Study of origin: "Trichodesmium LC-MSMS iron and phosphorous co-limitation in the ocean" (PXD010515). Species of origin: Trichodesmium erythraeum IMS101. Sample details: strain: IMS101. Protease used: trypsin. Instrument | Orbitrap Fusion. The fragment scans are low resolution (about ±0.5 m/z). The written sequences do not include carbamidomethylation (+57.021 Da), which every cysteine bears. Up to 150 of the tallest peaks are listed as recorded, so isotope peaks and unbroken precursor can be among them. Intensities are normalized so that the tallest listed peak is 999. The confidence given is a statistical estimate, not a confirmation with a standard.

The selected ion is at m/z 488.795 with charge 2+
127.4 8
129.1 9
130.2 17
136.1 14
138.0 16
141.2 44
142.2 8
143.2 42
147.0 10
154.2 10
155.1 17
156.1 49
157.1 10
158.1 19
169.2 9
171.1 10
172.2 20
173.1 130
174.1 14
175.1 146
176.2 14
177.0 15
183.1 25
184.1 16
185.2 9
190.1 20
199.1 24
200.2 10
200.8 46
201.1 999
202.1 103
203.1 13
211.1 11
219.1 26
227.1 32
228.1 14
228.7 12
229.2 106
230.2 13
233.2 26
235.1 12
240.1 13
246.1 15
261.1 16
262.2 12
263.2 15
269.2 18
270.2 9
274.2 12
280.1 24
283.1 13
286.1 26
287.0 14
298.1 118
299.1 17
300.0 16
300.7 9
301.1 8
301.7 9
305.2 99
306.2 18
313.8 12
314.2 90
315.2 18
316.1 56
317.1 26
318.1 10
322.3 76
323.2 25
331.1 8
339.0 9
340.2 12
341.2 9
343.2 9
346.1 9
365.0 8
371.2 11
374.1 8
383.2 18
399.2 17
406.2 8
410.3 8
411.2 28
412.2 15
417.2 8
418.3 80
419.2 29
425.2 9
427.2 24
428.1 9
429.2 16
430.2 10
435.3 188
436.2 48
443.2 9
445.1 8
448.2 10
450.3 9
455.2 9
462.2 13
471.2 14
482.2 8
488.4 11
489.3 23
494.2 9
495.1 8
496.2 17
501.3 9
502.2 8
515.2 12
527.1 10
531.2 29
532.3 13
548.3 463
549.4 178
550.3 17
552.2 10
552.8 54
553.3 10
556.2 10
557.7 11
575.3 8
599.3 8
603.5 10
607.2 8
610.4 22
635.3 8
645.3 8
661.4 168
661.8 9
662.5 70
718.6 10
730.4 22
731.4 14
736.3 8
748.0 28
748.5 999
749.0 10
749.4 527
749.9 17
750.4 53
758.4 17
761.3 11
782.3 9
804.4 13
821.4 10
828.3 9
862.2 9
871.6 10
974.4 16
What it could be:
  DISIIIFR | firm
Chemical formula: C46H77N11O12; Share of listed intensity explained: 58%; Bond coverage: 6 of 7; Observed mass: 975.575 Da; Stretches of unproven order: D1-I2
Annotated peaks: 175.1 y1, 322.3 y2, 435.3 y3, 548.3 y4, 661.4 y5, 748.5 y6, 229.2 b2, 316.1 b3, 305.2 y2-NH3, 418.3 y3-NH3, 531.2 y4-NH3, 730.4 y6-H2O, 298.1 b3-H2O, 411.2 b4-H2O, 201.1 a2, 419.2 y3-NH3 isotope, 436.2 y3 isotope, 532.3 y4-NH3 isotope, 549.4 y4 isotope, 731.4 y6-H2O isotope